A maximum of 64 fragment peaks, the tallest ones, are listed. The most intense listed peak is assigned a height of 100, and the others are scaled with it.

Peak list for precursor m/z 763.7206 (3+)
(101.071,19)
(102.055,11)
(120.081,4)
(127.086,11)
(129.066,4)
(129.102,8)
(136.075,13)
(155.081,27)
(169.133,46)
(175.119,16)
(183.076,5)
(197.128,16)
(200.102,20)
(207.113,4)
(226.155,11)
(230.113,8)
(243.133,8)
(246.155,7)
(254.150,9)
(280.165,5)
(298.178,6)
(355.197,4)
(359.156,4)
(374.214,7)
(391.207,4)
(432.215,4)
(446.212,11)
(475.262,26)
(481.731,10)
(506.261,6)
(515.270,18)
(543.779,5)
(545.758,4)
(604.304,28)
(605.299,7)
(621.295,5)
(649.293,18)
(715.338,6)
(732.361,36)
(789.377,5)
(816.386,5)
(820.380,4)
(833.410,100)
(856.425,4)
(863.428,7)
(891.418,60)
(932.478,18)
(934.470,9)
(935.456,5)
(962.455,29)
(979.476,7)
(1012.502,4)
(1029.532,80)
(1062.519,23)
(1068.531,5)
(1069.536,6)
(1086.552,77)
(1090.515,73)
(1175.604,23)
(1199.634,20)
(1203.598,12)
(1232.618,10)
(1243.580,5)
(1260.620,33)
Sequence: AYREELEAQLGPVTQETQAR (firm)
Chemical formula: C97H157N29O35; Error: +0.1 ppm; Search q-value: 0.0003; Measured neutral mass: 2288.140 Da; Stretches of unproven order: A1-R3, L6-E7
Explained peaks: 175.119 = y1 +R, 246.155 = y2 +A, 374.214 = y3 +Q, 475.262 = y4 +T, 604.304 = y5 +E, 732.361 = y6 +Q, 833.410 = y7 +T, 932.478 = y8 +V, 1029.532 = y9 +P, 515.270 = y9(2+), 1086.552 = y10 +G, 543.779 = y10(2+), 1199.634 = y11 +L, 391.207 = b3 +AYR, 649.293 = b5 +EE, 891.418 = b7 +LE, 446.212 = b7(2+), 962.455 = b8 +A, 481.731 = b8(2+), 1090.515 = b9 +Q, 545.758 = b9(2+), 1203.598 = b10 +L, 1260.620 = b11 +G, 715.338 = y6-NH3, 816.386 = y7-NH3, 1012.502 = y9-NH3, 506.261 = y9-H2O(2+), 1068.531 = y10-H2O, 207.113 = a2, 621.295 = a5, 863.428 = a7, 1062.519 = a9, 1175.604 = a10, 1232.618 = a11, 127.086 = GP-CO internal, 155.081 = GP internal, 169.133 = PV-CO internal, 197.128 = PV internal, 200.102 = AQ internal, 230.113 = TQ internal, 243.133 = EL internal, 254.150 = GPV internal, 280.165 = PVT-H2O internal, 298.178 = PVT internal, 355.197 = GPVT internal, 359.156 = TQE internal, 101.071 = Imm-Q, 102.055 = Imm-E, 136.075 = Imm-Y

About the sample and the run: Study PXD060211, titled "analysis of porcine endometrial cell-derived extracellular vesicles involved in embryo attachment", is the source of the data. The specimen is from Sus scrofa domesticus. Recorded for this sample: strain: primary endometrial cells; material: extracellular vesicles from cell culture medium; medium: DMEM without fetal bovine serum. The digesting enzyme was trypsin. For these measurements the instrument was Q Exactive.